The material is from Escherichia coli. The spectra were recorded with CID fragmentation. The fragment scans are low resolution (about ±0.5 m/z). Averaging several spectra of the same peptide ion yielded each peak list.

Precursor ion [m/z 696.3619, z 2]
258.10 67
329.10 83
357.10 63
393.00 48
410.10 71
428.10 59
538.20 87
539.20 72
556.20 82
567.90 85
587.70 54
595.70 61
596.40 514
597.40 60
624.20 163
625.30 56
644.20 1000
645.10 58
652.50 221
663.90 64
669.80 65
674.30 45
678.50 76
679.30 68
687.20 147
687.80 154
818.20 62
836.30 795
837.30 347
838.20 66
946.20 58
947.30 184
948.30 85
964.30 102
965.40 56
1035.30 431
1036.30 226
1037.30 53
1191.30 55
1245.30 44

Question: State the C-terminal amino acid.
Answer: It is lysine (K).

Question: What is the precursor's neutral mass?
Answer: 1390.709 Da, i.e. (m/z − 1.00728) × 2.

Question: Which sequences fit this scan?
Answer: SLGVAQPDAYKDK, 0.99

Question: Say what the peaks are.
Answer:
m/z 258.10: b3
m/z 329.10: a4
m/z 357.10: b4
m/z 410.10: b5-H2O
m/z 428.10: b5
m/z 538.20: b6-H2O
m/z 556.20: b6
m/z 567.90: y10(2+)
m/z 596.40: y11(2+)
m/z 624.20: y5
m/z 687.20: precursor-H2O(2+)
m/z 818.20: y7-H2O
m/z 836.30: y7
m/z 837.30: y7 13C
m/z 947.30: y8-NH3
m/z 948.30: y8-NH3 13C
m/z 964.30: y8
m/z 965.40: y8 13C
m/z 1035.30: y9
m/z 1036.30: y9 13C

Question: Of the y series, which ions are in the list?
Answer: y5, y7, y8, y9, y10 and y11.

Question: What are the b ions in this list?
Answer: b3, b4, b5 and b6.

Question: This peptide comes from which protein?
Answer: Uncharacterized protein YggE (yggE, P0ADS6), residues 144 to 156.

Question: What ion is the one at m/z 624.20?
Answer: m/z 624.20 is due to y5, that is, the last 5 residues (AYKDK), charge 1+.